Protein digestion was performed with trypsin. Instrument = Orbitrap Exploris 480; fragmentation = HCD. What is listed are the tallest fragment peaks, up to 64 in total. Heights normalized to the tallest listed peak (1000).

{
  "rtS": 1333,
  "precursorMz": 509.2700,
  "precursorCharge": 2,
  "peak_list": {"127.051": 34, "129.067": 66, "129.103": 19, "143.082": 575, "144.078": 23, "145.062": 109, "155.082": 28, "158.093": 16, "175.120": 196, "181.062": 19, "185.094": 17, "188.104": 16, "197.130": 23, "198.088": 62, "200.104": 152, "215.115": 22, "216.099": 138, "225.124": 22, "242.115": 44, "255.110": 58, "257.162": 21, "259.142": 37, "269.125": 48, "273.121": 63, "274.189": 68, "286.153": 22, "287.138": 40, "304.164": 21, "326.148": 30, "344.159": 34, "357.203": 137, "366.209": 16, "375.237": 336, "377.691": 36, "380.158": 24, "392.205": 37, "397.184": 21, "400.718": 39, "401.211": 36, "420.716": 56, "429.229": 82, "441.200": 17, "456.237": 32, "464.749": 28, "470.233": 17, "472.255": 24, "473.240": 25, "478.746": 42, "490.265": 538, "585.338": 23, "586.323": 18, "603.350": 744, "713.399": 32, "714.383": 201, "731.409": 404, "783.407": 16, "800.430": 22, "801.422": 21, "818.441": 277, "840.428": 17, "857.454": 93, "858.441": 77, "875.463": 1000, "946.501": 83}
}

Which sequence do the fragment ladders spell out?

The precursor at m/z 509.2700 with charge 2+ has a neutral mass of 1016.525 Da.

y ladder (C-terminus first), start = water + proton (19.018):
y1 175.120: +156.102 = R
y2 274.189: +99.069 = V
y3 375.237: +101.048 = T
y4 490.265: +115.028 = D
y5 603.350: +113.085 = L/I
y6 731.409: +128.059 = Q
y7 818.441: +87.032 = S
y8 875.463: +57.022 = G
y9 946.501: +71.038 = A
Gap between the last y ion and the whole peptide (MH+): 71.03 = A

Reading the b ions from the N-terminus, with a proton (1.007) as the start:
b2 143.082: +142.075 = perhaps A + A
b3 200.104: +57.022 = G
b4 287.138: +87.034 = S

Peptide matched to the spectrum: AAGSQLDTVR, computed mass 1016.525 Da. The ladders do not distinguish L from I.

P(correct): 99%
Assigned peaks: internal GS-H2O = 127.051, internal AG = 129.067, b2 = 143.082, internal GS = 145.062, y1-NH3 = 158.093, y1 = 175.120, internal SQ-CO = 188.104, internal SQ-H2O = 198.088, b3 = 200.104, internal SQ = 216.099, internal GSQ-H2O = 255.110, y2-NH3 = 257.162, a4 = 259.142, b4-H2O = 269.125, internal GSQ = 273.121, y2 = 274.189, b4 = 287.138, internal AGSQ = 344.159, y6-H2O²⁺ = 357.203, y6²⁺ = 366.209, y3 = 375.237, b5-H2O = 397.184, y7-H2O²⁺ = 400.718, y7-NH3²⁺ = 401.211, y8-H2O²⁺ = 429.229, y9-H2O²⁺ = 464.749, y4-H2O = 472.255, y4-NH3 = 473.240, y4 = 490.265, y5-H2O = 585.338, y5-NH3 = 586.323, y5 = 603.350, y6-H2O = 713.399, y6-NH3 = 714.383, y6 = 731.409, y7-H2O = 800.430, y7-NH3 = 801.422, y7 = 818.441, y8-H2O = 857.454, y8-NH3 = 858.441, y8 = 875.463, y9 = 946.501